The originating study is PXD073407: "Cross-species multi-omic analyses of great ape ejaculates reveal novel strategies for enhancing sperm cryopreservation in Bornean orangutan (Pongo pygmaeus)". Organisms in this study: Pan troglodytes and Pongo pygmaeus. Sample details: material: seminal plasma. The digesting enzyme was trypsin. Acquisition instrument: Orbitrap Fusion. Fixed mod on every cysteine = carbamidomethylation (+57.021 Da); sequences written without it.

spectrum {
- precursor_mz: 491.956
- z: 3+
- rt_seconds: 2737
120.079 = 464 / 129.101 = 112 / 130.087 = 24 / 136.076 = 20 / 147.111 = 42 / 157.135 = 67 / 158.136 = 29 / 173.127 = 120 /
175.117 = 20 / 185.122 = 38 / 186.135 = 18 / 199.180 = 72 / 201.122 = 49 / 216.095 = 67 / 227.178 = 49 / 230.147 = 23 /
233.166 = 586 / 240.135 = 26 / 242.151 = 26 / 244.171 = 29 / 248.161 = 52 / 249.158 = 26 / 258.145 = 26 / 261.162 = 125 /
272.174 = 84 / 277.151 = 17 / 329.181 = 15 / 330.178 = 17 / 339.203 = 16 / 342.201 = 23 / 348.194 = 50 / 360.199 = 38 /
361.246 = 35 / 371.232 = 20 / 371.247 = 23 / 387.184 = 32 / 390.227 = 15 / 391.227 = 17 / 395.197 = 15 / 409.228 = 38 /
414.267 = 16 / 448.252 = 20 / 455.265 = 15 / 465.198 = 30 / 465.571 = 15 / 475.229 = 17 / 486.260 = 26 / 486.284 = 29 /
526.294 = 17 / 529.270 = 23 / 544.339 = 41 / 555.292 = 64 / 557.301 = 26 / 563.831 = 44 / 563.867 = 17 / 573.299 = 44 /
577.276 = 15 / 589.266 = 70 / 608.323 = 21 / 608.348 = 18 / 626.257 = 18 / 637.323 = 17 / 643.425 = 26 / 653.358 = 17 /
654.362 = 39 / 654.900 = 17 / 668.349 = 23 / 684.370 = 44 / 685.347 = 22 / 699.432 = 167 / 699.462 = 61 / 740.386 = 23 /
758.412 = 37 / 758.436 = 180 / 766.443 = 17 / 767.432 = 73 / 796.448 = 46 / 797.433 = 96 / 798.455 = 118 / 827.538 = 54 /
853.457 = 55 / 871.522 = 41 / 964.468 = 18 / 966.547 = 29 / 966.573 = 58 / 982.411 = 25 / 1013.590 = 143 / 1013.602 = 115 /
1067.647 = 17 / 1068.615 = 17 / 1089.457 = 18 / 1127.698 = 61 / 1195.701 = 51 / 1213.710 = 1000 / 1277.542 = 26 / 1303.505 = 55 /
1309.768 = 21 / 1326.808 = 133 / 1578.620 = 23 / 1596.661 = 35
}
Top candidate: FLSLGEKPQILTK, very high, 99%
Share of listed intensity explained: 56%
Order not fixed by the main ion series: G5-E6, P8-I10
Assignments:
| m/z | ion |
|---|---|
| 120.079 | imm. F |
| 129.101 | y(1)-H2O |
| 130.087 | y(1)-NH3 |
| 147.111 | y(1) |
| 173.127 | internal LS-CO |
| 201.122 | internal LS |
| 230.147 | y(2)-H2O |
| 233.166 | a(2) |
| 240.135 | internal EK-H2O |
| 242.151 | internal QI |
| 248.161 | y(2) |
| 258.145 | internal EK |
| 261.162 | b(2) |
| 330.178 | b(3)-H2O |
| 339.203 | internal PQI |
| 348.194 | b(3) |
| 361.246 | y(3) |
| 371.232 | internal LSLG |
| 414.267 | y(7)²⁺ |
| 486.284 | parent-NH3³⁺ |
| 654.900 | y(12)-H2O²⁺ |
| 699.432 | y(6) |
| 758.412 | b(7)-NH3 |
| 827.538 | y(7) |
| 1013.602 | y(9) |
| 1195.701 | y(11)-H2O |
| 1213.710 | y(11) |
| 1309.768 | b(12)-H2O |
| 1326.808 | y(12) |